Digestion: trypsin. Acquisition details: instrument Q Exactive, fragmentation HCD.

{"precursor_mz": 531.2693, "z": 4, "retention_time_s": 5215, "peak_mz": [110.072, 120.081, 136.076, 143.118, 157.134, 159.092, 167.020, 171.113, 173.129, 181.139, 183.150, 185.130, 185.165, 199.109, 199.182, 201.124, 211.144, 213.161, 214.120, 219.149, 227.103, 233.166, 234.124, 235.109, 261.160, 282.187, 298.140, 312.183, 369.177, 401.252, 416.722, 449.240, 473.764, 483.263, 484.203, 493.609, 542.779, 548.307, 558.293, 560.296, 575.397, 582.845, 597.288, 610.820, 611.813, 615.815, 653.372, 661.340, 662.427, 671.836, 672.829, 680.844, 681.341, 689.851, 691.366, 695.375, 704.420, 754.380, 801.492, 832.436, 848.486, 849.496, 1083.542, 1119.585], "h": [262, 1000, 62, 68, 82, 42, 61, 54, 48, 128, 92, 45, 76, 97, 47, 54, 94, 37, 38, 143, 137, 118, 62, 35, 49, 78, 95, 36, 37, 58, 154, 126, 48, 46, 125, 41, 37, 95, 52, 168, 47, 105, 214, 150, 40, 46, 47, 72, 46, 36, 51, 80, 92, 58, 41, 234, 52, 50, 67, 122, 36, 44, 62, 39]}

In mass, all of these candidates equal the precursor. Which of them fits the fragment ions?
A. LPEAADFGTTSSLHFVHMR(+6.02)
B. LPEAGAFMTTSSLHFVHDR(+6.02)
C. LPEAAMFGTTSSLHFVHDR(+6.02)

A, namely LPEAADFGTTSSLHFVHMR(+6.02).

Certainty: very strong, 99%
Ion assignments: immonium H (110.07), immonium F (120.08), int SL-CO (173.13), y1 (181.14), a2 (183.15), int PE-CO (199.11), int SL (201.12), b2 (211.14), int PE (227.10), int PEA (298.14), y2 (312.18), int PEAA (369.18), y6++ (416.72), y3 (449.24), int PEAAD (484.20), y4 (548.31), y9++ (560.30), b6 (597.29), y10++ (610.82), y11++ (661.34), y12-H2O++ (680.84), y12-NH3++ (681.34), y12++ (689.85), y5 (695.38), y13-H2O++ (754.38), y6 (832.44), y9 (1119.59)